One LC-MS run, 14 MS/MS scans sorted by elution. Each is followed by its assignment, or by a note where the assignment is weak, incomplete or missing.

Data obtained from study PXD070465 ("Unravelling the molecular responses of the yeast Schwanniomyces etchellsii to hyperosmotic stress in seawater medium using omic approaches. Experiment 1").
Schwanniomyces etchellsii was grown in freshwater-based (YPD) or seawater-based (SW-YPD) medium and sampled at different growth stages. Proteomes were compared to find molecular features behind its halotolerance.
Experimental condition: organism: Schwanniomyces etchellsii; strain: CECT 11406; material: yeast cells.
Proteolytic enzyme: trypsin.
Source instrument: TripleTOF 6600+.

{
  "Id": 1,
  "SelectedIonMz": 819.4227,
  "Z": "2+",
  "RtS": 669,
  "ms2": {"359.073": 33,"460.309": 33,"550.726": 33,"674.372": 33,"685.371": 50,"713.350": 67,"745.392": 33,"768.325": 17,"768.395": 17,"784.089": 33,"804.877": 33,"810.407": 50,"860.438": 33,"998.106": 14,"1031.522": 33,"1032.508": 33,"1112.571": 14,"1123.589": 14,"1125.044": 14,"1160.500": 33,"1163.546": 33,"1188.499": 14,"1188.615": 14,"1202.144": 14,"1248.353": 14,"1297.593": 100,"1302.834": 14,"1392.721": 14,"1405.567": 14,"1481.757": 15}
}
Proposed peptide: IVKHENGDAWIEAR (confidence 0.90)
Modified residues: none | Backbone bonds with an ion: 5 of 13 | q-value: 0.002 | Precursor neutral mass: 1636.831 Da
Annotation: 1297.593 = y11; 713.350 = y12++; 810.407 = p-H2O++; 460.309 = b4-H2O; 674.372 = y5; 745.392 = y6; 860.438 = y7

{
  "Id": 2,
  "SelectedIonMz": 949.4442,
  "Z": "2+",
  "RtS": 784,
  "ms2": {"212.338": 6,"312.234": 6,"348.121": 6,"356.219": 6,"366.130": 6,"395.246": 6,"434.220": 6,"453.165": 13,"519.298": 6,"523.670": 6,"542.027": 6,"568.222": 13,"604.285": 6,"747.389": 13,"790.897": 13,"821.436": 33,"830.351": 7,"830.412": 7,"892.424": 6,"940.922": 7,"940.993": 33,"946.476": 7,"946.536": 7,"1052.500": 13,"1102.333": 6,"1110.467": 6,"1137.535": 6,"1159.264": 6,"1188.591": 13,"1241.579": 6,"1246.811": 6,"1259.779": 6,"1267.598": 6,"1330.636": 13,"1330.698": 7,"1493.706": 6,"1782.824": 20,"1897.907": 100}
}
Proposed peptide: ILESC[Carbamidomethyl]KDKVDAAYSDSP (confidence 0.90)
Modified residues: carbamidomethylation on C5 | Backbone bonds with an ion: 7 of 16 | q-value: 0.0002 | Precursor neutral mass: 1896.874 Da
Annotation: 1782.824 = b16; 453.165 = YSDS internal; 568.222 = y5; 790.897 = b14++; 1052.500 = y10; 1188.591 = b10; 940.922 = p-NH3++; 1493.706 = b13; 348.121 = YSD-H2O internal; 356.219 = b3; 366.130 = YSD internal

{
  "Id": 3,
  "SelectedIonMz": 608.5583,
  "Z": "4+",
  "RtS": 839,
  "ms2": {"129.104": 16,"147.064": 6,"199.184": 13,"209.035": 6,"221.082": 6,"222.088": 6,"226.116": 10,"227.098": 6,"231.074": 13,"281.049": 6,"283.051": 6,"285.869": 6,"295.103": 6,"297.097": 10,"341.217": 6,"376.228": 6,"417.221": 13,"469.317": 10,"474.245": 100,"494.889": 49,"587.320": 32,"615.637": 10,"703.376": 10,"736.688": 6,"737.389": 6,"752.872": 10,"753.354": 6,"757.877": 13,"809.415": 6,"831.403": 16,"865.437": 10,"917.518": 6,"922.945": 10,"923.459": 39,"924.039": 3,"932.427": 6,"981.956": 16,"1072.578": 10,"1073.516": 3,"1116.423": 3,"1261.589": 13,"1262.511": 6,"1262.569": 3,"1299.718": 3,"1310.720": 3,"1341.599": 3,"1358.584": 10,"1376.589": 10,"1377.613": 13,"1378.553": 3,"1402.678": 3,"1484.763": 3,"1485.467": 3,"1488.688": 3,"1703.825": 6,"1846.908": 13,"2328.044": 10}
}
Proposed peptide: ILNKPYSEKPELSDDDIGNQR (confidence 0.90)
Modified residues: none | Backbone bonds with an ion: 8 of 20 | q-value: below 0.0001 | Precursor neutral mass: 2430.204 Da
Annotation: 474.245 = y4; 587.320 = y5; 981.956 = y17++; 199.184 = a2; 417.221 = y3; 1261.589 = y11; 469.317 = b4; 615.637 = b16+++; 865.437 = b15++; 922.945 = b16++; 341.217 = b3; 1341.599 = y12-NH3; 1299.718 = b11

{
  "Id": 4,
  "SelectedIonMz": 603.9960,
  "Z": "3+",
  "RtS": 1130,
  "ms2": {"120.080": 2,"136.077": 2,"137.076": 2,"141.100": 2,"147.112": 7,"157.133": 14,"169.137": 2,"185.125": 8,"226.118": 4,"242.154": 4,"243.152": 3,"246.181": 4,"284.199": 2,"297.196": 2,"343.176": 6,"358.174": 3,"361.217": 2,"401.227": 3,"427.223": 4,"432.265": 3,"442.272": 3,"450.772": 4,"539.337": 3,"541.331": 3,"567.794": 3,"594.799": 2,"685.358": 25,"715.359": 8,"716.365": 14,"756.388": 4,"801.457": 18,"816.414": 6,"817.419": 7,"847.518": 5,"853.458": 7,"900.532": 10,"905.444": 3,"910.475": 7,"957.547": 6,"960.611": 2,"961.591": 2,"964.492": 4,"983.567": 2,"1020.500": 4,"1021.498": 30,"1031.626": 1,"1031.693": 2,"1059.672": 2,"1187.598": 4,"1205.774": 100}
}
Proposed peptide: GKEILPYVGPAPPEGTGK (confidence 0.90)
Modified residues: none | Backbone bonds with an ion: 7 of 17 | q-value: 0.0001 | Precursor neutral mass: 1808.966 Da
Annotation: 685.358 = y7; 801.457 = b7; 900.532 = b8; 147.112 = y1; 853.458 = y9; 910.475 = y10; 343.176 = y7++; 957.547 = b9; 226.118 = GPA internal; 427.223 = y9++; 756.388 = y8; 541.331 = b5; 401.227 = b7++; 136.077 = imm(Y)
Another precursor seems to contribute: ALGFTPEGVADK, 2+, precursor 602.81. Ions: 715.359 = y7; 716.365 = b7; 816.414 = y8; 1020.500 = y10

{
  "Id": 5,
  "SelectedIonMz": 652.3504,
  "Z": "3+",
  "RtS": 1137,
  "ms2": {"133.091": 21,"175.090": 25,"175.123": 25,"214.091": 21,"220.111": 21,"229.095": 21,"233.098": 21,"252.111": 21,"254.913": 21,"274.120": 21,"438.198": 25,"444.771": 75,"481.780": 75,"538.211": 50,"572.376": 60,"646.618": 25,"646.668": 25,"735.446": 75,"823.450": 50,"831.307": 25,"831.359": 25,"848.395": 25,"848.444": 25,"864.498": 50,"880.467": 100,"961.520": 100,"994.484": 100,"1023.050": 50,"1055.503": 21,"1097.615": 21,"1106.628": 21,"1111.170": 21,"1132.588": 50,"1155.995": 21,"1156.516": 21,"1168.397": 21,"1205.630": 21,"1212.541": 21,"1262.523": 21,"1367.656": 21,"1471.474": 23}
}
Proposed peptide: NNREPVIGNPEYVVQVK (confidence 0.90)
Modified residues: none | Backbone bonds with an ion: 7 of 16 | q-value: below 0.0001 | Precursor neutral mass: 1954.029 Da
Annotation: 880.467 = b8; 961.520 = y8; 735.446 = y6; 572.376 = y5; 823.450 = b7; 864.498 = y7; 1132.588 = y10; 646.668 = p-NH3+++; 229.095 = b2

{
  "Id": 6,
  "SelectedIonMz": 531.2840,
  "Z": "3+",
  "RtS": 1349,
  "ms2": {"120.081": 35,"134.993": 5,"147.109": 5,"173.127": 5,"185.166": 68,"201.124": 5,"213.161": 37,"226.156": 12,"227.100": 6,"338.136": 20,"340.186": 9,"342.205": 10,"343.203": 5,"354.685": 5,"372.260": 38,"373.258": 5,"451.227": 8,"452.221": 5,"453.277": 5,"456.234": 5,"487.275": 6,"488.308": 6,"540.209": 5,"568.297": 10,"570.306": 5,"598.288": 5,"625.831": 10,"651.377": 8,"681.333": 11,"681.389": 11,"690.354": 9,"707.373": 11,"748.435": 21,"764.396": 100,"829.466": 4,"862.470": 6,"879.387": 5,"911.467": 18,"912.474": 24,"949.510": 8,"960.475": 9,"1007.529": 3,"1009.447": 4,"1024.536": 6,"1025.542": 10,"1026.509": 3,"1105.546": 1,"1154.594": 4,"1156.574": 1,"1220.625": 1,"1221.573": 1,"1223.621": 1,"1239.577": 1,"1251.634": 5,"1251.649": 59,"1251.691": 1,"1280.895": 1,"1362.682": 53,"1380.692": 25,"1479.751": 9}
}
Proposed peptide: LVEPELFGGYDPKK (confidence 0.99)
Modified residues: none | Backbone bonds with an ion: 8 of 13 | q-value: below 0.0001 | Precursor neutral mass: 1590.830 Da
Annotation: 764.396 = y7; 185.166 = a2; 1362.682 = y12-NH3; 372.260 = y3; 213.161 = b2; 120.081 = imm(F); 911.467 = y8; 226.156 = PK internal; 681.333 = y12-H2O++; 707.373 = y6; 681.389 = b6; 568.297 = b5; 342.205 = b3; 625.831 = y11++; 340.186 = PEL internal; 690.354 = y12++; 1024.536 = y9; 456.234 = y8++; 1007.529 = y9-NH3; 1105.546 = b10

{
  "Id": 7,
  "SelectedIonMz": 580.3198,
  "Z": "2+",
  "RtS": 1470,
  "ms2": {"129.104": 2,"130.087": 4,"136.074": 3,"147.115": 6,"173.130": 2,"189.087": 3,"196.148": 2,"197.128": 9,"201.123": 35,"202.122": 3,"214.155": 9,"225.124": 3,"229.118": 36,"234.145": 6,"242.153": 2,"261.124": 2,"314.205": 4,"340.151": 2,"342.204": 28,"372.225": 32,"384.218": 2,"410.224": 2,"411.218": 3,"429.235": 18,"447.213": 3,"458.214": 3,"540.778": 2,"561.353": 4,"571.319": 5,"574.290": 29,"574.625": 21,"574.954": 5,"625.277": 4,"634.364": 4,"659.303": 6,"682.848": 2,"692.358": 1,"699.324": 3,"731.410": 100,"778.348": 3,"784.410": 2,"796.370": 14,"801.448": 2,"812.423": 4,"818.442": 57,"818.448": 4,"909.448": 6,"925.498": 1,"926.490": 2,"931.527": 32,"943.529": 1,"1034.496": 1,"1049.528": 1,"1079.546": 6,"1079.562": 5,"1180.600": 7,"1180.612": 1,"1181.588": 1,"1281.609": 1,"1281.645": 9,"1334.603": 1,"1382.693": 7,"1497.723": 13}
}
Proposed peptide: DLLSPYVPGAK (confidence 0.99)
Modified residues: none | Backbone bonds with an ion: 5 of 10 | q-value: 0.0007 | Precursor neutral mass: 1158.625 Da
Annotation: 731.410 = y7; 818.442 = y8; 229.118 = b2; 201.123 = a2; 372.225 = y4; 931.527 = y9; 342.204 = b3; 429.235 = b4; 197.128 = VP internal; 147.115 = y1; 571.319 = p-H2O++; 130.087 = y1-NH3; 314.205 = a3; 136.074 = imm(Y); 129.104 = y1-H2O; 261.124 = PY internal
Another precursor seems to contribute: QIDTTTGLIHDFYSK, 3+, precursor 580.29. Ions: 234.145 = y2; 659.303 = y5; 909.448 = y7; 1180.600 = y10; 1281.645 = y11; 1382.693 = y12; 1497.723 = y13

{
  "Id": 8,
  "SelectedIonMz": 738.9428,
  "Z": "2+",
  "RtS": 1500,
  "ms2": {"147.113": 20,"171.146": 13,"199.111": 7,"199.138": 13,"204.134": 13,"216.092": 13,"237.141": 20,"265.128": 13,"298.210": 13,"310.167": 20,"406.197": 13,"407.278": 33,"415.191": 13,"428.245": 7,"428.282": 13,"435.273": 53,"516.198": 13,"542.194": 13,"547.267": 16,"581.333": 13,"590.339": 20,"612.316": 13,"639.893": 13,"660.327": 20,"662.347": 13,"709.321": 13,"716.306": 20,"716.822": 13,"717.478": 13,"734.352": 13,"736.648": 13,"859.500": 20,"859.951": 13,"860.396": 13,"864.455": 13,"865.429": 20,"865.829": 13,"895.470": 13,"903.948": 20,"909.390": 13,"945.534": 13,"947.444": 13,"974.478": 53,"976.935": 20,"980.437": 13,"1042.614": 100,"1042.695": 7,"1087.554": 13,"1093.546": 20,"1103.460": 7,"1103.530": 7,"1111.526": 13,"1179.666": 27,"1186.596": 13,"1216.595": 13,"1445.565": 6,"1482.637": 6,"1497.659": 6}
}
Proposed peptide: VVVHPIDVSLLTGK (confidence 0.90)
Modified residues: none | Backbone bonds with an ion: 5 of 13 | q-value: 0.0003 | Precursor neutral mass: 1475.871 Da
Annotation: 1042.614 = y10; 435.273 = b4; 407.278 = a4; 1179.666 = y11; 859.500 = b8; 147.113 = y1; 590.339 = y11++; 171.146 = a2; 204.134 = y2; 298.210 = b3; 581.333 = y11-H2O++

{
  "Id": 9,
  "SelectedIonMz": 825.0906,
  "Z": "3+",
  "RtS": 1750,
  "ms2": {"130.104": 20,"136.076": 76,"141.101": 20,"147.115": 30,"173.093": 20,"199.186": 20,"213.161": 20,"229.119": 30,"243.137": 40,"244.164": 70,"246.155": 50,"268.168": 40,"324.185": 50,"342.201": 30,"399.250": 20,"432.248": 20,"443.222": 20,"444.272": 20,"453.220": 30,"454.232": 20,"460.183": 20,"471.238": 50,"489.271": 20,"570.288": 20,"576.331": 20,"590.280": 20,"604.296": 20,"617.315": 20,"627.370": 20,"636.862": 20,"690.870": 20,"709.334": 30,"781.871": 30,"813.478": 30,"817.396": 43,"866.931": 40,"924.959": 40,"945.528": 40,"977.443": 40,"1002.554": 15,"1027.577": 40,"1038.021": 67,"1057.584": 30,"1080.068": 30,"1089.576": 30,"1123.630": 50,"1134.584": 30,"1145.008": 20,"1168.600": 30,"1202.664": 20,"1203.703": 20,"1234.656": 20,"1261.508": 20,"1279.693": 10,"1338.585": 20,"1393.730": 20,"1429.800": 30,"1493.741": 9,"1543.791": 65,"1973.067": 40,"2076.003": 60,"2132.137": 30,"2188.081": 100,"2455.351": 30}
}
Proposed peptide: ATLLDLNVASEDEIKAWDKDAR (confidence 0.90)
Modified residues: none | Backbone bonds with an ion: 10 of 21 | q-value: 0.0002 | Precursor neutral mass: 2472.250 Da
Annotation: 2188.081 = y19; 1038.021 = y18++; 246.155 = y2; 817.396 = y14++; 268.168 = b3-H2O; 866.931 = y15++; 342.201 = LLD internal; 781.871 = y13++; 173.093 = b2; 489.271 = y4; 604.296 = y5; 627.370 = b6

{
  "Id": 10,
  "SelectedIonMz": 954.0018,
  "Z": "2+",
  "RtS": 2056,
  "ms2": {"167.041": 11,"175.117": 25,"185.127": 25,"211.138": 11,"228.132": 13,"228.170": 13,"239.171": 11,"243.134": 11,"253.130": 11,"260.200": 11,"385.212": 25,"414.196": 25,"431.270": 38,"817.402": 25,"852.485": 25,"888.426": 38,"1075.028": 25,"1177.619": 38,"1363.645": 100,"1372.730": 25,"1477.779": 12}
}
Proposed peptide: AIVFLPTITGTEYYYR (confidence 0.90)
Modified residues: none | Backbone bonds with an ion: 4 of 15 | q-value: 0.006 | Precursor neutral mass: 1905.989 Da
Annotation: 1363.645 = y11; 431.270 = b4; 175.117 = y1; 185.127 = b2

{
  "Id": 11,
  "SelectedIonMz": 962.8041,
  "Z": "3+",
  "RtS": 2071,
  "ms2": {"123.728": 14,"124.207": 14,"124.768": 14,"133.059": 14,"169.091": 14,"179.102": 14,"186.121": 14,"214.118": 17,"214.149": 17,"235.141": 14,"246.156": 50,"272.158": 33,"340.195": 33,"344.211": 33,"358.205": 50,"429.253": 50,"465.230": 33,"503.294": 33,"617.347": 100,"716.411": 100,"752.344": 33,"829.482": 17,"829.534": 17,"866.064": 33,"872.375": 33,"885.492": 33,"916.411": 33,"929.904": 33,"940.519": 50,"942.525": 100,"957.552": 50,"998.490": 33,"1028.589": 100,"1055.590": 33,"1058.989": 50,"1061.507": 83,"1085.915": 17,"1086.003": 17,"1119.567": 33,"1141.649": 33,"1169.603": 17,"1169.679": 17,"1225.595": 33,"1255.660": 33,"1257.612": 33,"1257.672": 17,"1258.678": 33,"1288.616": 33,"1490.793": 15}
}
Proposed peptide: DQSSNVKDPSEDSLENLAQLVNTVGAR (confidence 0.90)
Modified residues: none | Backbone bonds with an ion: 8 of 26 | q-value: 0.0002 | Precursor neutral mass: 2885.390 Da
Annotation: 1028.589 = y10; 617.347 = y6; 716.411 = y7; 246.156 = y2; 940.519 = y9-NH3; 957.552 = y9; 503.294 = y5; 929.904 = b17++; 998.490 = y19-NH3++; 1119.567 = y21-H2O++; 1141.649 = y11; 829.482 = y8; 1086.003 = b20++; 1169.603 = y22-NH3++

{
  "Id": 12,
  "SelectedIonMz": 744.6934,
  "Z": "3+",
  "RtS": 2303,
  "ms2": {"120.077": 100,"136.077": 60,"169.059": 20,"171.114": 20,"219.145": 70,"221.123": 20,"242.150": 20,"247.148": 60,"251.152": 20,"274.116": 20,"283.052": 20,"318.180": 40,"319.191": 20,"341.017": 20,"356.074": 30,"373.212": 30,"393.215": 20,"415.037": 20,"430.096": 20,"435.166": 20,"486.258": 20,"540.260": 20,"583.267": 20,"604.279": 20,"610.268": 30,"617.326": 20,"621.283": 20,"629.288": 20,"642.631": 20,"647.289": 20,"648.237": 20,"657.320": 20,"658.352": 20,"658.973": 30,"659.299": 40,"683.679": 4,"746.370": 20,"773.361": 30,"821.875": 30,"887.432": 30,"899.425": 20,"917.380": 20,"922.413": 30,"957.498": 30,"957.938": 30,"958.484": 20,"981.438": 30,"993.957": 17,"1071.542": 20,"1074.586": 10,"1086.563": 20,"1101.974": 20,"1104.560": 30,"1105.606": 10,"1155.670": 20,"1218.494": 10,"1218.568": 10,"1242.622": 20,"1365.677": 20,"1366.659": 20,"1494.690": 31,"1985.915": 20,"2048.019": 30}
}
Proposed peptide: FVAAMAFENFFATQFHPEK (confidence 0.99)
Modified residues: none | Backbone bonds with an ion: 9 of 18 | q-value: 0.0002 | Precursor neutral mass: 2231.058 Da
Annotation: 219.145 = a2; 247.148 = b2; 318.180 = b3; 1494.690 = y12; 373.212 = y3; 922.413 = y15++; 957.498 = y8; 957.938 = y16++; 981.438 = b9; 1104.560 = y9; 242.150 = VAA internal; 1365.677 = y11; 1985.915 = y17

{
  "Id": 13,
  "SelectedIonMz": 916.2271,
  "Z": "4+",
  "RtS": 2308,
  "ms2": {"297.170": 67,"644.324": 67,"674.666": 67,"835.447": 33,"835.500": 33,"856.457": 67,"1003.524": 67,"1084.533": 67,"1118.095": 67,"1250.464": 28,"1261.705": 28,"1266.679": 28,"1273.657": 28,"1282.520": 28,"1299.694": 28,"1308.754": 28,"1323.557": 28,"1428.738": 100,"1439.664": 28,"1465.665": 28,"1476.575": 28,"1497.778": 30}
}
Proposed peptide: [Acetyl]-ATSLRPFSLTHGAIEHTC[Carbamidomethyl]LVPTNLFFSFSQLK (confidence 0.60)
Precursor neutral mass: 3660.879 Da
Annotation: 1428.738 = y12; 856.457 = y7; 674.666 = b18+++; 1003.524 = y8; 1084.533 = y18++; 1497.778 = y26++; 1273.657 = b23++

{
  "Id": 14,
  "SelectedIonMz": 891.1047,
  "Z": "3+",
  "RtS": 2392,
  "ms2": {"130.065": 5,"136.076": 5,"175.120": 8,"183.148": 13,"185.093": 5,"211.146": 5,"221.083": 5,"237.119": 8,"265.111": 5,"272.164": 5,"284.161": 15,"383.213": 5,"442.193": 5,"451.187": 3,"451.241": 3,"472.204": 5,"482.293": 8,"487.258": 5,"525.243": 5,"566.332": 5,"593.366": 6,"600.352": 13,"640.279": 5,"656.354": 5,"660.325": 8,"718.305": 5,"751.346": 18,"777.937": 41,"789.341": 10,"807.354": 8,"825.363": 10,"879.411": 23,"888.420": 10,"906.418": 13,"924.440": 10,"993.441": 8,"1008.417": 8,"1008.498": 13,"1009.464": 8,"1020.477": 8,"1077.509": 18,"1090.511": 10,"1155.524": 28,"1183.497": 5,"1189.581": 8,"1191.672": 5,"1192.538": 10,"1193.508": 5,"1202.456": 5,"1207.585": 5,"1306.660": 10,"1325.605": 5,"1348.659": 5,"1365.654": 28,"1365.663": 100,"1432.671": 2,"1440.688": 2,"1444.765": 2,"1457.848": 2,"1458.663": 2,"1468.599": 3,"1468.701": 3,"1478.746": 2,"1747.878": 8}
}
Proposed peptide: TYASETTAVPSVVPLFEGANWFER (confidence 0.90)
Modified residues: none | Backbone bonds with an ion: 8 of 23 | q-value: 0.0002 | Precursor neutral mass: 2670.292 Da
Annotation: 1365.663 = y11; 1155.524 = y9; 879.411 = y7; 751.346 = y5; 284.161 = VPS internal; 183.148 = PL-CO internal; 906.418 = b9-H2O; 924.440 = b9; 825.363 = b8; 1090.511 = b11-H2O; 1306.660 = b13; 175.120 = y1; 807.354 = b8-H2O; 1189.581 = b12-H2O; 1747.878 = y15; 593.366 = PSVVPL internal; 136.076 = imm(Y); 185.093 = PS internal; 211.146 = PL internal; 487.258 = PLFE internal; 1207.585 = b12